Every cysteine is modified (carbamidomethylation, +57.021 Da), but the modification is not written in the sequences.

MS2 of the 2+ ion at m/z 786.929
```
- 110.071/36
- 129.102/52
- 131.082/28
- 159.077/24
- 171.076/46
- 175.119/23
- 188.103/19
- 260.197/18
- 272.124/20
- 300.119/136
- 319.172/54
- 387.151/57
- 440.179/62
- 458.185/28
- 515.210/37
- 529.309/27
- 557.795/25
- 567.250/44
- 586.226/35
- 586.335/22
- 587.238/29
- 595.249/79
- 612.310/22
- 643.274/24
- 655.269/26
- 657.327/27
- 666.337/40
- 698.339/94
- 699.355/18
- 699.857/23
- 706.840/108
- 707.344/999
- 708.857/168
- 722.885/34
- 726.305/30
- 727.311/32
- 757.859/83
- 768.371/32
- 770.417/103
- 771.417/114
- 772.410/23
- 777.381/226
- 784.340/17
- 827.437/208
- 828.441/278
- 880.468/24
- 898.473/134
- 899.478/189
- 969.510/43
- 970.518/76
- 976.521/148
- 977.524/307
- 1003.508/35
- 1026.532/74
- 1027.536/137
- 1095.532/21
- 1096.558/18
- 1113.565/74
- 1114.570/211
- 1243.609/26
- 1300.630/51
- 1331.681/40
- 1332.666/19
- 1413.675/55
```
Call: KIAEKDEEIEQLK (prob. 90%)
Modifications: none
Theoretical neutral mass: 1571.8407 Da
Protein: Myosin-3 (Myh3, P13541)
Protein's organism: Mus musculus
Fragment annotation:
1114.570  y9-NH3
1113.565  y9-H2O
129.102  y1-H2O
1331.681  y11
666.337  y11²⁺
1003.508  y8
722.885  y12²⁺
657.327  b11²⁺
1243.609  y10-NH3
557.795  y9-NH3²⁺
260.197  y2

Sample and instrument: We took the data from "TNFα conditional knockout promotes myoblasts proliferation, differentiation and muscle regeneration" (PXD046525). Material from Mus musculus was analysed. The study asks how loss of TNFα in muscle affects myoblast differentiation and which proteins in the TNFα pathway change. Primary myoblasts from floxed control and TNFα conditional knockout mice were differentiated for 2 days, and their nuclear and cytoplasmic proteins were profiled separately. Sample conditions: material: primary myoblasts; genotype: floxed control (Tnf flox); time: 2 days differentiation; extract: nuclear protein fraction. Protein digestion was performed with trypsin. Fragmentation: HCD; instrument: Orbitrap Exploris 480.